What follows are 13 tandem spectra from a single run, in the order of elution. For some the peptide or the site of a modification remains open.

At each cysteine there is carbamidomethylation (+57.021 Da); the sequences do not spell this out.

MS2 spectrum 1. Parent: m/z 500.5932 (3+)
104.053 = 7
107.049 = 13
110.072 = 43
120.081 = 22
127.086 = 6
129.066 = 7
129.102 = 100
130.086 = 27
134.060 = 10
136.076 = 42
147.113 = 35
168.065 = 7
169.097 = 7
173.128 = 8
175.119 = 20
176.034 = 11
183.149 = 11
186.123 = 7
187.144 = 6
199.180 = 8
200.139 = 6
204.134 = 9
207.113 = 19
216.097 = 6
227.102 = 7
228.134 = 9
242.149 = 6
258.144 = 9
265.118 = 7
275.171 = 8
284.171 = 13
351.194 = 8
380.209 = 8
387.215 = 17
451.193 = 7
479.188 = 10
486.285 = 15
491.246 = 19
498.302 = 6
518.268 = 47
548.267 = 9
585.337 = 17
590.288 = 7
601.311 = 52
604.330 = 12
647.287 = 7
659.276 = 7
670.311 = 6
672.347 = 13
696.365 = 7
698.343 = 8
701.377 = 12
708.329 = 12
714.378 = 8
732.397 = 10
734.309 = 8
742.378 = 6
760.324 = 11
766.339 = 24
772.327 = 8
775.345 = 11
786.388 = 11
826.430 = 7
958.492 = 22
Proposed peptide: RVMVDANESTIHK
Chance of being right: 99%
Calculated mass: 1498.7562 Da
Backbone bonds with an ion: 9 of 12
Matched peaks: 129.102 [y1-H2O]; 601.311 [b5]; 110.072 [imm H]; 147.113 [y1]; 130.086 [y1-NH3]; 120.081 [b2-NH3(2+)]; 585.337 [y5]; 387.215 [b3]; 486.285 [b4]; 672.347 [b6]; 284.171 [y2]; 786.388 [b7]; 714.378 [y6]; 696.365 [y6-H2O]; 104.053 [imm M]; 498.302 [y4]

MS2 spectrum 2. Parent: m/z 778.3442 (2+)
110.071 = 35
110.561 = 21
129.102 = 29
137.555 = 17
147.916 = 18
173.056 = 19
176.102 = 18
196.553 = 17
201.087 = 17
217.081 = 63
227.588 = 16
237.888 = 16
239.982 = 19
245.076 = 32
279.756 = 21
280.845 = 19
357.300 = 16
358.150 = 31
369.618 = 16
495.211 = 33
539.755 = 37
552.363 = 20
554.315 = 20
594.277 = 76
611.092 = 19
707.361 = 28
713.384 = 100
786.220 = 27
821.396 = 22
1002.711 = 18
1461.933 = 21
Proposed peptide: GYHHVINQEAGDES
Chance of being right: 90%
Calculated mass: 1554.6699 Da
Backbone bonds with an ion: 6 of 13
Matched peaks: 594.277 [b5]; 217.081 [y2-H2O]; 539.755 [b9(2+)]; 110.071 [imm H]; 495.211 [b4]; 358.150 [b3]; 707.361 [b6]; 821.396 [b7]

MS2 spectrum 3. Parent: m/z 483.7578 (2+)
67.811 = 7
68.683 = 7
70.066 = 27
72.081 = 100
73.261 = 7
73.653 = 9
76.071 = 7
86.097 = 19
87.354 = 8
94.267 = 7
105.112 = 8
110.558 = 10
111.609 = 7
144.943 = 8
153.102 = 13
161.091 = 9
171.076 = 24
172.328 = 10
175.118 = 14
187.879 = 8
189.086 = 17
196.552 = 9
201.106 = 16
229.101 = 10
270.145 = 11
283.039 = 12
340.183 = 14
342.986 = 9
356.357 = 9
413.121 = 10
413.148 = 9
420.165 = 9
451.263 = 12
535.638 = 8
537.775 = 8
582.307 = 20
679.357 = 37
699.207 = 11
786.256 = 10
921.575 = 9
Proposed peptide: STVPMYIR
Chance of being right: 99%
Calculated mass: 965.5004 Da
Backbone bonds with an ion: 5 of 7
Matched peaks: 72.081 [imm V]; 679.357 [y5]; 70.066 [imm P]; 171.076 [b2-H2O]; 582.307 [y4]; 86.097 [imm L/I]; 189.086 [b2]; 201.106 [internal PM-CO]; 175.118 [y1]; 340.183 [y5(2+)]; 451.263 [y3]; 270.145 [b3-H2O]; 229.101 [internal PM]; 161.091 [a2]

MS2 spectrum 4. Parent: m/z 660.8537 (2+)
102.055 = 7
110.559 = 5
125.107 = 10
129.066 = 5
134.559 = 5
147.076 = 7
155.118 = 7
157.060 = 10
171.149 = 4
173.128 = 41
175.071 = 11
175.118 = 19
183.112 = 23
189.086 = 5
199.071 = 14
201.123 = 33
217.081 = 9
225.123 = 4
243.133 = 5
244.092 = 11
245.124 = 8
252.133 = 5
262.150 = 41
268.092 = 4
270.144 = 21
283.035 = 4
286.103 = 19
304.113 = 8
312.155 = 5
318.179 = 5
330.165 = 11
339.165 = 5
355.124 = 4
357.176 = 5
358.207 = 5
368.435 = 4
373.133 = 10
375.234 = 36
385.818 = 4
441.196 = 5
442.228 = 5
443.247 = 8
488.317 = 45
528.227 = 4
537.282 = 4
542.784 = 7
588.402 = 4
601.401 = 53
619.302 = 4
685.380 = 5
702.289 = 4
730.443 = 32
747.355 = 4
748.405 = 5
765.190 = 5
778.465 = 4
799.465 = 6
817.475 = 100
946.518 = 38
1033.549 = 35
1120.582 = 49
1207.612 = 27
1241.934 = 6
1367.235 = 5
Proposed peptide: LSSSESELLISR
Chance of being right: 99%
Calculated mass: 1319.6933 Da
Backbone bonds with an ion: 11 of 11
Matched peaks: 817.475 [y7]; 601.401 [y5]; 1120.582 [y10]; 488.317 [y4]; 262.150 [y2]; 173.128 [a2]; 946.518 [y8]; 375.234 [y3]; 1033.549 [y9]; 201.123 [b2]; 730.443 [y6]; 1207.612 [y11]; 183.112 [b2-H2O]; 270.144 [b3-H2O]; 286.103 [internal SSE-H2O]; 175.118 [y1]; 199.071 [internal SE-H2O]; 330.165 [internal SEL]; 175.071 [internal SS]; 157.060 [internal SS-H2O]; 217.081 [internal SE]; 245.124 [y2-NH3]; 443.247 [internal SELL]; 304.113 [internal SSE]; 147.076 [internal SS-CO]; 102.055 [imm E]; 799.465 [y7-H2O]; 358.207 [y3-NH3]; 243.133 [internal EL]; 357.176 [b4-H2O]; 312.155 [internal SEL-H2O]; 189.086 [internal SE-CO]; 702.289 [b7-H2O]; 225.123 [internal EL-H2O]

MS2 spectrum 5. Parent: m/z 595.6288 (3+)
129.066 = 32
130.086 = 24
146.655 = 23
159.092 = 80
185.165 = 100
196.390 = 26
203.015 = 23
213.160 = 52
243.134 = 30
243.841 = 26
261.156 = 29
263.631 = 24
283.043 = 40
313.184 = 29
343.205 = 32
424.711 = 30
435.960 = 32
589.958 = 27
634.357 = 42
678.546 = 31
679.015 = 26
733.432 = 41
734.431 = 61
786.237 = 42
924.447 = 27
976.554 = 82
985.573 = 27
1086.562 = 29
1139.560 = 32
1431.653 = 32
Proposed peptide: QQWQQLHDSLTSWK
Chance of being right: 60%
Matched peaks: 159.092 [imm W]; 634.357 [y5]; 1086.562 [y9]; 589.958 [prec-NH3(3+)]; 130.086 [y1-NH3]

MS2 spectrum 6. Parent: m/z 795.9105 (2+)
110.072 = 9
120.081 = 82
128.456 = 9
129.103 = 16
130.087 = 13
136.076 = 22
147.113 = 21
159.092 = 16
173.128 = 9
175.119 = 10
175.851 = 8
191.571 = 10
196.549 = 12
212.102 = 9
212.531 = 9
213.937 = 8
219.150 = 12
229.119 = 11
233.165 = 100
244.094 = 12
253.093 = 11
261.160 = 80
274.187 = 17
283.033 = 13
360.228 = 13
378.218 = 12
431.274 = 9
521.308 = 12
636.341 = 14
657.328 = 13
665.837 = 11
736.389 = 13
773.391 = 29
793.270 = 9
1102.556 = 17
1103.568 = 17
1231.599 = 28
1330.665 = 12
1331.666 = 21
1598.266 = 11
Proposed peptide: LFVEDTIHDQFVK
Chance of being right: 99%
Calculated mass: 1589.8090 Da
Backbone bonds with an ion: 7 of 12
Matched peaks: 233.165 [a2]; 120.081 [imm F]; 261.160 [b2]; 773.391 [y6]; 1231.599 [y10]; 147.113 [y1]; 1103.568 [y9 13C]; 1102.556 [y9]; 129.103 [y1-H2O]; 636.341 [y5]; 657.328 [y11-NH3(2+)]; 130.087 [y1-NH3]; 360.228 [b3]; 1330.665 [y11]; 244.094 [internal DQ]; 521.308 [y4]; 665.837 [y11(2+)]; 229.119 [internal VE]; 253.093 [internal HD]; 110.072 [imm H]

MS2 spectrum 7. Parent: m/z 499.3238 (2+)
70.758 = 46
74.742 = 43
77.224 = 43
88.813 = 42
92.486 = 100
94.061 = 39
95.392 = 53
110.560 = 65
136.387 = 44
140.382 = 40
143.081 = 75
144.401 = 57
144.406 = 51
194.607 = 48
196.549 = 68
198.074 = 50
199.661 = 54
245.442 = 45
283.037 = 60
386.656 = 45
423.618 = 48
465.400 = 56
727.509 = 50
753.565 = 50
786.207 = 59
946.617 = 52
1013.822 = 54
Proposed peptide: AAAGLLALGLK
Chance of being right: 60%
Matched peaks: 143.081 [b2]; 727.509 [y7]

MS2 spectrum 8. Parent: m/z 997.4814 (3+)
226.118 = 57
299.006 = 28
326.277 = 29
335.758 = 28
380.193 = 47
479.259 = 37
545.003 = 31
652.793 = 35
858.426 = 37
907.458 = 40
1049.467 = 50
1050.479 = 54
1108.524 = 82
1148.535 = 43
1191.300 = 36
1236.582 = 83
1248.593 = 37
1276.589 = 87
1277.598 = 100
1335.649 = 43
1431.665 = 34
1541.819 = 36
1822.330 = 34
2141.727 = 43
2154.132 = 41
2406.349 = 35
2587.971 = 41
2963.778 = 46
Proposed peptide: AFDEFRGPEVQPGPQVQSDADIDAFVR
Chance of being right: 60%
Matched peaks: 1277.598 [b11 13C]; 1276.589 [b11]; 1236.582 [y11]; 1108.524 [y10]; 1050.479 [b9 13C]; 1049.467 [b9]; 380.193 [internal QPGP]; 1335.649 [y12]; 1148.535 [b10]; 1248.593 [a11]; 479.259 [internal PGPQV]

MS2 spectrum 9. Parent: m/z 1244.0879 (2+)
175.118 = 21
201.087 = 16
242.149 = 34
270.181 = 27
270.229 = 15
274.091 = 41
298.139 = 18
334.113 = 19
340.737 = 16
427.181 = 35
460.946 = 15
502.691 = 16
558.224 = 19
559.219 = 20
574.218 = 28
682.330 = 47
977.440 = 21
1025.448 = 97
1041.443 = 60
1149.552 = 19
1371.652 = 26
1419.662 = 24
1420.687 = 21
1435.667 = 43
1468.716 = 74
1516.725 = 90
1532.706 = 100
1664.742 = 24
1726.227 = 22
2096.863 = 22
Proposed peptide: GVIQPAEEM[Oxidation]PPPTVPMDYSWAR
Chance of being right: 65%
Could also be: GVIQPAEEMPPPTVPM[Oxidation]DYSWAR (25%)
Localization is not certain.
Matched peaks, taking the likeliest candidate: 1025.448 [y8]; 1516.725 [y13]; 682.330 [y5]; 427.181 [internal PAEE]; 574.218 [internal PAEEM[Oxidation]]; 270.181 [b3]; 1419.662 [y12]; 175.118 [y1]; 298.139 [internal PAE]

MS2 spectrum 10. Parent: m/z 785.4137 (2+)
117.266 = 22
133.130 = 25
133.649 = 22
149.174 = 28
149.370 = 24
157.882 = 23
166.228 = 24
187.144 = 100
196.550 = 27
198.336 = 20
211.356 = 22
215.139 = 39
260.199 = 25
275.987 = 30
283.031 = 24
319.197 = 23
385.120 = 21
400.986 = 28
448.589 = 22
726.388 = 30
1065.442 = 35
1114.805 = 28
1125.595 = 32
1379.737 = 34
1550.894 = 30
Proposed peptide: TLTESALQMLYTAK
Chance of being right: 90%
Calculated mass: 1568.8120 Da
Backbone bonds with an ion: 4 of 13
Matched peaks: 187.144 [a2]; 215.139 [b2]; 1125.595 [y10]; 726.388 [y6]; 319.197 [y3]

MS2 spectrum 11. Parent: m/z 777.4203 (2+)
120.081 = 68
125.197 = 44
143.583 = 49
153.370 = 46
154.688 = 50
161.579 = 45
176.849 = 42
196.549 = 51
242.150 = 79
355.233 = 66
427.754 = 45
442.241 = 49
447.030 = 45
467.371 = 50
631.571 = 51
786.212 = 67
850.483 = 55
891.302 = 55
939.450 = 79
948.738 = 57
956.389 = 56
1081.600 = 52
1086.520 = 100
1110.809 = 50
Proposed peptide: ILQLFYSLNSEAR
Chance of being right: 90%
Calculated mass: 1552.8249 Da
Backbone bonds with an ion: 3 of 12
Matched peaks: 1086.520 [y9]; 939.450 [y8]; 120.081 [imm F]; 355.233 [b3]

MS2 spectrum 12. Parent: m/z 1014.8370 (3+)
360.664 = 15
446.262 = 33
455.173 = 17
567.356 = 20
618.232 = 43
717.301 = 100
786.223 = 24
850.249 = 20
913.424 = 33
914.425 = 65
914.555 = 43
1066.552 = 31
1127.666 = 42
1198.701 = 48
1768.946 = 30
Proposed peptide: MADHYVPVPGGTNNNNYANVELILDIAK
Chance of being right: 90%
Calculated mass: 3041.4917 Da
Backbone bonds with an ion: 8 of 27
Matched peaks: 717.301 [b6]; 1198.701 [y11]; 914.555 [y8]; 618.232 [b5]; 1127.666 [y10]; 446.262 [y4]; 913.424 [b8]; 455.173 [b4]

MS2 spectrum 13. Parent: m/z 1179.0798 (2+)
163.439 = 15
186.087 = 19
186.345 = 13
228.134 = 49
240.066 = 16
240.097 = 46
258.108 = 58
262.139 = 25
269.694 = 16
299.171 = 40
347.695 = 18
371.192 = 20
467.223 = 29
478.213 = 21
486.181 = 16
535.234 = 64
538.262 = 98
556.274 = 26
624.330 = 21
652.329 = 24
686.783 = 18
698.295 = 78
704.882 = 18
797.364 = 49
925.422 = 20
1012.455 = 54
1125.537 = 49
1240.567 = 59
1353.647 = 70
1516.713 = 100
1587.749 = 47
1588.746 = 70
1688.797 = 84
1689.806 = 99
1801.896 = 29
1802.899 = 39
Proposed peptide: EQINALTAYLDLSQVYGSEDK
Chance of being right: 99%
Calculated mass: 2356.1434 Da
Backbone bonds with an ion: 16 of 20
Matched peaks: 1516.713 [y13]; 1689.806 [y15 13C]; 538.262 [b5-H2O]; 1688.797 [y15]; 698.295 [y6]; 1588.746 [y14 13C]; 1353.647 [y12]; 535.234 [y5]; 1240.567 [y11]; 258.108 [b2]; 1012.455 [y9]; 797.364 [y7]; 1125.537 [y10]; 228.134 [internal IN]; 1587.749 [y14]; 240.097 [b2-H2O]; 299.171 [internal INA]; 1802.899 [y16 13C]; 467.223 [b4-H2O]; 1801.896 [y16]; 556.274 [b5]; 262.139 [y2]; 652.329 [b6-NH3]; 478.213 [y4]; 371.192 [b3]; 925.422 [y8]; 186.087 [internal NA]

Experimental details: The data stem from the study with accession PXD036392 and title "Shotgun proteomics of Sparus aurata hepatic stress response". The sample originates from Sparus aurata. enzyme=trypsin. For these measurements the instrument was Q Exactive.